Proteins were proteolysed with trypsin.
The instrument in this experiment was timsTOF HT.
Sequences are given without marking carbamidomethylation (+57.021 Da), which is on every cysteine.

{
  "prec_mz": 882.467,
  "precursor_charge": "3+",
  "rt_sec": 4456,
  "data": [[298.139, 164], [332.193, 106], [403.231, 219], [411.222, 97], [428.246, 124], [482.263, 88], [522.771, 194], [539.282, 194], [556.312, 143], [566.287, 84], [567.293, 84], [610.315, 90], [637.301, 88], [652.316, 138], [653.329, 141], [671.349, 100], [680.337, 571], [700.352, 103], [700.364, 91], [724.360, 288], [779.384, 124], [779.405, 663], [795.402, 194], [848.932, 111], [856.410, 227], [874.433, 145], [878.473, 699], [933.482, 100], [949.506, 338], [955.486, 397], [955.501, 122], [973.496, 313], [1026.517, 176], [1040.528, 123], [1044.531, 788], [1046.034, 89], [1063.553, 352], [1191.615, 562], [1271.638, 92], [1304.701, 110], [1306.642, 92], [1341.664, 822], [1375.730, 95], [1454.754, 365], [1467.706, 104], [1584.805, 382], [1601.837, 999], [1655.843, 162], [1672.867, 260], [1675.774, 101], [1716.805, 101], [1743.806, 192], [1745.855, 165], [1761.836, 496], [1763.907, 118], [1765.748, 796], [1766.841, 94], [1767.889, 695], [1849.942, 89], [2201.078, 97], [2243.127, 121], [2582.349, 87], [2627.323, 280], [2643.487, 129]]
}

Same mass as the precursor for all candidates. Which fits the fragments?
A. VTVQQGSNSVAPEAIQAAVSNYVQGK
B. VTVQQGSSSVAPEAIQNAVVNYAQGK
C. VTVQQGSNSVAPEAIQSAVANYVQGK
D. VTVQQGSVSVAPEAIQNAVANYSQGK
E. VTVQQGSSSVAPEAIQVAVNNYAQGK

B

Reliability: 90%
Interpreted peaks:
internal APE: 298.139
y(3): 332.193
y(4): 403.231
b(4)-NH3: 411.222
b(4): 428.246
b(5)-NH3: 539.282
b(5): 556.312
y(5): 566.287
internal PEAIQN: 653.329
y(6): 680.337
b(7): 700.364
y(7): 779.405
b(9)-H2O: 856.410
b(9): 874.433
y(8): 878.473
y(9): 949.506
b(10)-H2O: 955.486
b(10): 973.496
b(11)-H2O: 1026.517
b(11): 1044.531
y(10): 1063.553
y(11): 1191.615
y(12): 1304.701
b(14): 1341.664
y(13): 1375.730
b(15): 1454.754
y(15)-NH3: 1584.805
y(15): 1601.837
y(16)-NH3: 1655.843
y(16): 1672.867
b(18): 1767.889
b(19)-NH3: 1849.942
y(22)-NH3: 2201.078
b(22): 2243.127